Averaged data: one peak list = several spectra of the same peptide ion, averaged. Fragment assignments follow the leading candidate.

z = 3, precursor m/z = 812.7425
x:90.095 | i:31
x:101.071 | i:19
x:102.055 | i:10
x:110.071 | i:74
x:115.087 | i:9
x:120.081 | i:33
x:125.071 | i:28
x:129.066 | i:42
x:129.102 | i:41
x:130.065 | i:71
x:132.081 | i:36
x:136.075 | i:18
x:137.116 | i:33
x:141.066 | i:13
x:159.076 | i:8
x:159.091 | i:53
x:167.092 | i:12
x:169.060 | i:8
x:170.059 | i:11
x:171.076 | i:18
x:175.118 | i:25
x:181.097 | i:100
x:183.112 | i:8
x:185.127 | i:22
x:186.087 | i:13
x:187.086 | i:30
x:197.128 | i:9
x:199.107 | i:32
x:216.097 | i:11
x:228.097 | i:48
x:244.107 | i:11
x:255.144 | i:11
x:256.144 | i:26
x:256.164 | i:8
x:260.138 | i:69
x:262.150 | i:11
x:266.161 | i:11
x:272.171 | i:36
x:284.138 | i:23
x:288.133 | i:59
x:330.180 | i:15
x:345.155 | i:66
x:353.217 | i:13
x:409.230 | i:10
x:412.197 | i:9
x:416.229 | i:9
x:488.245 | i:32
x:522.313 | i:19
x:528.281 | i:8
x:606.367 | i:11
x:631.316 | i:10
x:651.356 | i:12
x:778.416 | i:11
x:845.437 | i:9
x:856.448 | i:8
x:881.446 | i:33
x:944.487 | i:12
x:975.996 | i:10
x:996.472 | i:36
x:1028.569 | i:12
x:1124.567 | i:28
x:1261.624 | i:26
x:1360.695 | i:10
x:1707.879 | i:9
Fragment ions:
| m/z | ion |
|---|---|
| 110.071 | imm. H |
| 260.138 | a2 |
| 345.155 | b3 |
| 288.133 | b2 |
| 159.091 | imm. W |
| 272.171 | y2 |
| 996.472 | y8 |
| 881.446 | y7 |
| 120.081 | imm. F |
| 1124.567 | y9 |
| 1261.624 | y10 |
| 175.118 | y1 |
| 522.313 | y4 |
| 651.356 | y5 |
| 244.107 | internal WG |
| 255.144 | y2-17 |
| 266.161 | internal HK |
| 409.230 | y3 |
| 631.316 | y10^2 |
| 1360.695 | y11 |
| 102.055 | imm. E |
| 197.128 | internal VP |
| 845.437 | y14-18^2 |
| 1707.879 | y14 |
Putative peptide: TWGVPM[Carbamidomethyl]SLFVHKDTEELHPR [secure, 98%]
PTMs: carbamidomethylation on M6
Calculated monoisotopic mass: 2435.2056 Da
Explained intensity: 43%
Bond coverage: 13 of 19
Protein: Isoleucine--tRNA ligase (ileS, P00956)
Organism: Escherichia coli

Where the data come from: The origin of the sample is Escherichia coli. The fragmentation method was HCD.